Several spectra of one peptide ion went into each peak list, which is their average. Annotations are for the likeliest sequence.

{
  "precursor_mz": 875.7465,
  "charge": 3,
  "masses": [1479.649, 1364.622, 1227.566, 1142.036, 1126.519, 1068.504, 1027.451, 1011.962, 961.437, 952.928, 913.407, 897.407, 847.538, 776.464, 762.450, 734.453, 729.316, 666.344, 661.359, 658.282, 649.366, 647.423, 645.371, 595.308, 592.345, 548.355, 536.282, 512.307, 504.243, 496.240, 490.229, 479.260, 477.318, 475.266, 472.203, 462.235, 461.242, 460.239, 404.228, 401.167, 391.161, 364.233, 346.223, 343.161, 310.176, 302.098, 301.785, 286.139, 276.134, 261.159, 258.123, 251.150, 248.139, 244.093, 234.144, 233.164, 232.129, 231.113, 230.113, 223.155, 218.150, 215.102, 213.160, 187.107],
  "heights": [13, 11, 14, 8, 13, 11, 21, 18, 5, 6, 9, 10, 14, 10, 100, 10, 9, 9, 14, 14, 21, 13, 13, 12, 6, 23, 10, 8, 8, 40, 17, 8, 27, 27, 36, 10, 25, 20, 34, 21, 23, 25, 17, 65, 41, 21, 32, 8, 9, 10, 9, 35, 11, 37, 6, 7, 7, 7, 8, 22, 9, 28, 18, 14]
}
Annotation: 310.18 y2 +YK; 496.24 y4 +GE; 595.31 y5 +V; 666.34 y6 +A; 913.41 y8 +SC(cam); 1027.45 y9 +N; 1126.52 y10 +V; 1227.57 y11 +T; 1364.62 y12 +H; 1479.65 y13 +D; 897.41 y16(2+) +SNI; 961.44 y17(2+) +Q; 1011.96 y18(2+) +T; 1068.50 y19(2+) +L; 1142.04 y20(2+) +F; 215.10 b2 +VD; 343.16 b3 +Q; 490.23 b4 +F; 952.93 y17-NH3(2+); 187.11 a2; 462.24 a4; 286.14 int VGE; 391.16 int DQF; 504.24 int DQFL
Best candidate: VDQFLTQSNIDHTVNSC(cam)AVGEYK, near certain
Mods: carbamidomethylation on C17; Molecular formula: C112H173N31O40S; Calculated monoisotopic mass: 2624.2177 Da; Protein: Ascorbate-specific PTS system EIIB component (ulaB, P69822); Position in protein: 23-45; Taxon: Escherichia coli

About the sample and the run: Derived from Escherichia coli. The fragments were produced by HCD.